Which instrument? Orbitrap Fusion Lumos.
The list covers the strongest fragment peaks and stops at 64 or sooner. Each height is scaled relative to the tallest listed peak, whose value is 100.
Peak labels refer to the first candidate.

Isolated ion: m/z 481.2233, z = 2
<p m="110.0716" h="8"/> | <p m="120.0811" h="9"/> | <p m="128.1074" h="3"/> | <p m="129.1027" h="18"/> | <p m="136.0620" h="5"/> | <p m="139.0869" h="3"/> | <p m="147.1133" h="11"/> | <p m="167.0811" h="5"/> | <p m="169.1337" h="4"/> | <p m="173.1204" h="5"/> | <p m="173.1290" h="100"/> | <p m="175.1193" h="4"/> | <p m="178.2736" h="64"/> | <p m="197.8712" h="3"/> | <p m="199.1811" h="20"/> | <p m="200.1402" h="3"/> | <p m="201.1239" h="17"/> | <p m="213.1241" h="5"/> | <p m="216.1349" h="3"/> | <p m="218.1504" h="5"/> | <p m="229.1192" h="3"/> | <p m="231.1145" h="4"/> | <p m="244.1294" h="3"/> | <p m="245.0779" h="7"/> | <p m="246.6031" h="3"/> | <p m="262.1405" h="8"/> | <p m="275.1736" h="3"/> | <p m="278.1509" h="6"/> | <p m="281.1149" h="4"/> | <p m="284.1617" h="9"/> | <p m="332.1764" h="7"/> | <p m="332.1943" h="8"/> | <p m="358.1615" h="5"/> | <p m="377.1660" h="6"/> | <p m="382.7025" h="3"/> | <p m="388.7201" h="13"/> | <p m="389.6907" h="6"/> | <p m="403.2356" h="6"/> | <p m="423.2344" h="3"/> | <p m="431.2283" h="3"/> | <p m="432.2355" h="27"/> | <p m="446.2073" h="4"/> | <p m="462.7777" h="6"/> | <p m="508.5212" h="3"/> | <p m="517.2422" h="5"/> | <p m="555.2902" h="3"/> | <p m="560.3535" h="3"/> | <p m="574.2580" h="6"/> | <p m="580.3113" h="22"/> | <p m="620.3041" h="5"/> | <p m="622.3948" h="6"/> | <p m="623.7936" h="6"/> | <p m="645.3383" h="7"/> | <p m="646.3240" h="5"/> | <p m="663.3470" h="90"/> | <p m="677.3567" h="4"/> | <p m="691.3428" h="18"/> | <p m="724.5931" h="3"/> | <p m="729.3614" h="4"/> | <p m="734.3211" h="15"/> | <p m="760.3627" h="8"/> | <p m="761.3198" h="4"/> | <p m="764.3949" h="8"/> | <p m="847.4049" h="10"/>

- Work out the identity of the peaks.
  120.08 (immonium F); 129.10 (y1-H2O); 147.11 (y1); 173.13 (a2); 200.14 (y2-H2O); 201.12 (b2); 218.15 (y2); 275.17 (y3); 284.16 (b3-H3PO4); 332.18 (y7-H3PO4 2+); 332.19 (y4); 388.72 (y8-H3PO4 2+); 431.23 (b4-H3PO4); 432.24 (prec-H3PO4 2+); 580.31 (y6); 646.32 (b7-H3PO4); 663.35 (y7-H3PO4); 761.32 (y7)

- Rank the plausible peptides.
  SLT[Phospho]FTGGAK
Probability correct: 99%